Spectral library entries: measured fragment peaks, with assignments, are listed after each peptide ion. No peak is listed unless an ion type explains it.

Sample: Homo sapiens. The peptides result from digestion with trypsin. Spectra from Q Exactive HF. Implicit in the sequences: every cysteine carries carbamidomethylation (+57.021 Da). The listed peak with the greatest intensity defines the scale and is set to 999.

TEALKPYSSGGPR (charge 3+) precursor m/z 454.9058
102.055 152 immonium E
136.076 206 immonium Y
158.093 59 y1-NH3
175.119 428 y1
203.102 565 a2
213.087 83 b2-H2O
231.098 301 b2
302.134 43 b3
386.215 119 y4
473.246 111 y5
474.748 61 y9++
560.275 113 y6
723.342 106 y7
802.376 46 y8-H2O
820.393 999 y8
Match confidence: near certain